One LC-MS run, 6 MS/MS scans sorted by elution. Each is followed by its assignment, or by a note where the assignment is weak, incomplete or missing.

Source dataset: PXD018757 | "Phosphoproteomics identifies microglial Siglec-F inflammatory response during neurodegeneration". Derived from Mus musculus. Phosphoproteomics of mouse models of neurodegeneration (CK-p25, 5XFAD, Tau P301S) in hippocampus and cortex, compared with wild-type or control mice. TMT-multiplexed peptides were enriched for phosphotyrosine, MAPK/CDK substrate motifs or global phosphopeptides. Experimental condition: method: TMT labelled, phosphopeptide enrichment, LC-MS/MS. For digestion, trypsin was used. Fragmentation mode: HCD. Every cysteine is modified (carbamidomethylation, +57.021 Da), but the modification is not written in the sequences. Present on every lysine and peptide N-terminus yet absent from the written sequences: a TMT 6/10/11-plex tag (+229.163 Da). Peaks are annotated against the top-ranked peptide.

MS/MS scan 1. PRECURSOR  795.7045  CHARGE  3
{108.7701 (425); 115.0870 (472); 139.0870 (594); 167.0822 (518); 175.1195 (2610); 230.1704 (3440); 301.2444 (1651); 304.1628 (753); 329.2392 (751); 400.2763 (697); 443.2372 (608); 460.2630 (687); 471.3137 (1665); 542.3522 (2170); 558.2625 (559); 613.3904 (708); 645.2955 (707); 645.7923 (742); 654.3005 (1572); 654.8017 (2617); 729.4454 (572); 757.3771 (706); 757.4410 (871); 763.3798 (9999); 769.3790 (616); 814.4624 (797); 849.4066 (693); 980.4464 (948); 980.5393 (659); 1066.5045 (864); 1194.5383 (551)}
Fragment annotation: 175.12 y1; 304.16 y2; 460.26 y3; 769.38 y6; 654.30 y11^2; 329.24 b1; 400.28 b2; 471.31 b3; 542.35 b4; 613.39 b5; 757.44 b7; 814.46 b8; 443.24 y3-NH3; 558.26 y4-NH3; 645.30 y11-H2O^2; 645.79 y11-NH3^2; 980.54 b10-H3PO4; 301.24 a1; 729.45 a7; 230.17 cleaved tag
ID: VAAAAGSGPS(ph)PPCSPGHDRER (confidence 90%); VAAAAGSGPSPPCS(ph)PGHDRER (confidence 5%)
The fragments leave the site open.
Mods: phosphorylation on S10; Formula: C92[13C]4H155N31[15N]O35PS; Explained intensity: 55%; Order not shown by the fragments: G6-S7, P9-S10, P11-P15, G16-D18

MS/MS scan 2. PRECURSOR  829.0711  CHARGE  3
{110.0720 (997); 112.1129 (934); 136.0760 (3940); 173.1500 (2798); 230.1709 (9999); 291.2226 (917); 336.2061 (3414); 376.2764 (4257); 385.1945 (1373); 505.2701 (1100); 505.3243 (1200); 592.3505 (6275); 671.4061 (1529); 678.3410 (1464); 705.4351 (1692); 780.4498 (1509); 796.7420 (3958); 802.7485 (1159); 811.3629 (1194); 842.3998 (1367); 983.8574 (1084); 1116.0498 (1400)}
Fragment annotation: 376.28 y1; 505.32 y2; 592.35 y3; 705.44 y4; 385.19 b4^2; 671.41 b4-H3PO4; 336.21 b4-H3PO4^2; 136.08 imm. Y; 230.17 cleaved tag
ID: TTRT(ph)PEEGGYSYEISEK (confidence 70%); TT(ph)RTPEEGGYSYEISEK (confidence 10%); T(ph)TRTPEEGGYSYEISEK (confidence 10%)
The fragments leave the site open.

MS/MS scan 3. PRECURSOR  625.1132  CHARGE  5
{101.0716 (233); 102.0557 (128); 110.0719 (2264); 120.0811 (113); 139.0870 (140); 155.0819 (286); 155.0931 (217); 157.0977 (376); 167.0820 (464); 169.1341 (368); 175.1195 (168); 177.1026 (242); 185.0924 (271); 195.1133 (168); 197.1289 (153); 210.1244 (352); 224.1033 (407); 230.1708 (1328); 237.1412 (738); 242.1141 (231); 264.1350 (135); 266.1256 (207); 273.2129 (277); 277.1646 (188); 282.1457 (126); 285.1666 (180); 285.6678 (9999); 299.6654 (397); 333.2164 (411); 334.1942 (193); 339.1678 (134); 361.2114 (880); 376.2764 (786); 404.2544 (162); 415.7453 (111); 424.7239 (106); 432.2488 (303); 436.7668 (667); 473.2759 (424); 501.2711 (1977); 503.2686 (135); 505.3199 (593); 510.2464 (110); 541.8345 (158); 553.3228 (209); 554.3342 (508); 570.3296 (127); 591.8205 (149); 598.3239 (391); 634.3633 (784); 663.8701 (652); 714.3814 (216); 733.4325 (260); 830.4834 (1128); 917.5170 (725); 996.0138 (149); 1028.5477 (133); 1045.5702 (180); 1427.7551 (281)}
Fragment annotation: 376.28 y1; 505.32 y2; 634.36 y3; 733.43 y4; 830.48 y5; 415.75 y5^2; 917.52 y6; 1045.57 y7; 591.82 y8^2; 996.01 y16^2; 361.21 b1; 432.25 b2; 1028.55 y7-NH3; 501.27 b3-H3PO4; 598.32 b4-H3PO4; 333.22 a1; 404.25 a2; 224.10 internal PSG-H2O; 242.11 internal PSG; 264.14 internal PPS-H2O; 282.15 internal PPS; 339.17 internal PPSG; 510.25 internal PFHQ; 101.07 imm. Q; 102.06 imm. E; 110.07 imm. H; 120.08 imm. F; 230.17 cleaved tag
ID: MAS(ph)PPPSGPPSAAHTPFHQSPVEEK (confidence 98%)
Mods: phosphorylation on S3; Formula: C130[13C]8H212N33[15N]2O43PS; Explained intensity: 43%; Order not shown by the fragments: S3-P9, P10-F17

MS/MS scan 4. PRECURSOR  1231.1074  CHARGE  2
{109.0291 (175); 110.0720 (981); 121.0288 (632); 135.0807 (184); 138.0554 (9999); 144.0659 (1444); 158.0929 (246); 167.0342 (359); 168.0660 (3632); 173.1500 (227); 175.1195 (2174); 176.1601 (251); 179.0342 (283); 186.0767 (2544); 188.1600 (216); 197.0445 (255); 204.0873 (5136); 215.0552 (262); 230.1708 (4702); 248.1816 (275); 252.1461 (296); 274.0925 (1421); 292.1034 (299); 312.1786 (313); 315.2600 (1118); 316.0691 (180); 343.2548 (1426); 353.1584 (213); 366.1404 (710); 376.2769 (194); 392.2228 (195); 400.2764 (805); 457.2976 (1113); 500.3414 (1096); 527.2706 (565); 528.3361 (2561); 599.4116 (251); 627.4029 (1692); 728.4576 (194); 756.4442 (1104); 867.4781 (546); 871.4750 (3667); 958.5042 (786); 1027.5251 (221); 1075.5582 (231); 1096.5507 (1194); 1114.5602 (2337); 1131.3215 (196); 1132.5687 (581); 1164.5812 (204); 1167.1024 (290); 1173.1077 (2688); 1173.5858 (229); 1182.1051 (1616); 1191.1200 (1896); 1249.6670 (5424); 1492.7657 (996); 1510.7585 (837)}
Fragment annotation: 175.12 y1; 312.18 y2; 527.27 y5; 867.48 y8; 1249.67 y12; 343.25 b1; 400.28 b2; 457.30 b3; 528.34 b4; 627.40 b5; 756.44 b6; 871.48 b7; 958.50 b8; 158.09 y1-NH3; 1492.77 y15-H3PO4; 1027.53 b9-H2O; 1114.56 b10-H3PO4; 315.26 a1; 500.34 a4; 599.41 a5; 1182.11 parent-H3PO4^2; 353.16 internal SGAH; 110.07 imm. H; 230.17 cleaved tag
ID: LGGAVEDSSS(ph)PPSTLNLSGAHR (confidence 85%); LGGAVEDSS(ph)SPPSTLNLSGAHR (confidence 5%)
The fragments leave the site open.
Mods: phosphorylation on S10; Formula: C97[13C]4H167N29[15N]O39P; Explained intensity: 49%; Order not shown by the fragments: S9-S10, P11-T14, L15-L17, S18-A20

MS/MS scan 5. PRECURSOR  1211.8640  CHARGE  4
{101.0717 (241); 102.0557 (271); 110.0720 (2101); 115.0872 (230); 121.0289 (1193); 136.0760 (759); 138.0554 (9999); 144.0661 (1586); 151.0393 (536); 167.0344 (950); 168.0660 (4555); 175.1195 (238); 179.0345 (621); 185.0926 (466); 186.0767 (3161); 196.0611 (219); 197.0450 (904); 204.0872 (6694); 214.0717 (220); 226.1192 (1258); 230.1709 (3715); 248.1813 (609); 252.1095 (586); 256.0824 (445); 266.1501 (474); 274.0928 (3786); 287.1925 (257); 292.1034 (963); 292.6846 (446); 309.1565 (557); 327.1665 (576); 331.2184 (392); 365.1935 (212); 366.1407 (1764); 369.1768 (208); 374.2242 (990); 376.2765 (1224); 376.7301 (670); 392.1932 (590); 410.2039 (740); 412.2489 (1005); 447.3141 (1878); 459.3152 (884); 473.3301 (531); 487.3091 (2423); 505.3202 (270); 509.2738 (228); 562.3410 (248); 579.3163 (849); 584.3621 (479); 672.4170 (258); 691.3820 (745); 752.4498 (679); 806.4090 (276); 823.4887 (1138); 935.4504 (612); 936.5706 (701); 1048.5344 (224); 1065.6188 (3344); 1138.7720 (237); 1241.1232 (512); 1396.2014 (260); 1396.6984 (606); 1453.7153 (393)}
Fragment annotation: 376.28 y1; 447.31 y2; 562.34 y3; 691.38 y4; 806.41 y5; 935.45 y6; 1048.53 y7; 287.19 b1; 374.22 b2; 487.31 b3; 584.36 b4; 752.45 b6; 823.49 b7; 936.57 b8; 1065.62 b9; 1396.20 y22-H3PO4^2; 459.32 a3; 266.15 internal PPA; 309.16 internal PQT-H2O; 327.17 internal PQT; 365.19 internal IHN; 369.18 internal PVDG; 579.32 internal PPAALE; 101.07 imm. Q; 102.06 imm. E; 110.07 imm. H; 230.17 cleaved tag; 1396.70 y22-H3PO4^2 isotope
ID: GSLPPAALEPQTTVIHNPVDGIKESSDS(ph)TNTTIEDEDAK (confidence 15%); GSLPPAALEPQTTVIHNPVDGIKESS(ph)DSTNTTIEDEDAK (confidence 15%); GSLPPAALEPQTTVIHNPVDGIKES(ph)SDSTNTTIEDEDAK (confidence 15%); GSLPPAALEPQTTVIHNPVDGIKESSDST(ph)NTTIEDEDAK (confidence 10%); something unlisted (confidence 45%)
The fragments leave the site open.

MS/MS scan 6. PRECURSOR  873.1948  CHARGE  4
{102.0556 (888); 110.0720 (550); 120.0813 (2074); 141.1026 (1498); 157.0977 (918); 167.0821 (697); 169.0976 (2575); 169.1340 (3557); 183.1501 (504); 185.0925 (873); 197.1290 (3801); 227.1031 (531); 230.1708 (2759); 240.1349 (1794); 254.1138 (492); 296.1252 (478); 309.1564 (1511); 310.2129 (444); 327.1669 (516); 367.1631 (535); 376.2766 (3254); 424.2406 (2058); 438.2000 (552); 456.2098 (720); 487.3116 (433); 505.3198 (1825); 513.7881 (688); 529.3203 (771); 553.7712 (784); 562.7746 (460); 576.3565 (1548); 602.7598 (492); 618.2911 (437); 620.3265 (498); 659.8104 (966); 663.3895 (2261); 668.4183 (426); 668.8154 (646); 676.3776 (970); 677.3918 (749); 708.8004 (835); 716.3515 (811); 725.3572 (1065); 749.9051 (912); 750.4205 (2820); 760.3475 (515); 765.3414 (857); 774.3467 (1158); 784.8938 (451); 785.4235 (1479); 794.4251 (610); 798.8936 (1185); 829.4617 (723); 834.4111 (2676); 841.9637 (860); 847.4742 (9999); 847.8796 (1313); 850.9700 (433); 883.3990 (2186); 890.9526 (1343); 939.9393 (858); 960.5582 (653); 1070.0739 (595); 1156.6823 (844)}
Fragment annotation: 376.28 y1; 505.32 y2; 576.36 y3; 663.39 y4; 750.42 y5; 847.47 y6; 424.24 y6^2; 960.56 y7; 1156.68 y9; 602.76 b8^2; 774.35 b11^2; 847.88 b12^2; 883.40 b13^2; 939.94 b14^2; 487.31 y2-H2O; 829.46 y6-H2O; 668.42 b4-H3PO4; 553.77 b8-H3PO4^2; 618.29 b9-H3PO4^2; 668.82 b10-H3PO4^2; 708.80 b10-H2O^2; 725.36 b11-H3PO4^2; 765.34 b11-H2O^2; 798.89 b12-H3PO4^2; 834.41 b13-H3PO4^2; 890.95 b14-H3PO4^2; 141.10 internal PA-CO; 157.10 internal PS-CO; 167.08 internal PS-H2O; 169.10 internal PA; 169.13 internal PV-CO; 185.09 internal PS; 197.13 internal PV; 227.10 internal EP; 240.13 internal PAA; 310.21 internal PVI; 327.17 internal PAAS; 456.21 internal PAASE; 102.06 imm. E; 120.08 imm. F; 230.17 cleaved tag
ID: RRGS(ph)GS(ph)VDETLFALPAASEPVIPSSAEK (confidence 95%)
Mods: phosphorylation on S4 and phosphorylation on S6; Formula: C140[13C]8H245N37[15N]2O53P2; Explained intensity: 80%; Order not shown by the fragments: R1-D8, E9-L11, P15-E19, P20-V21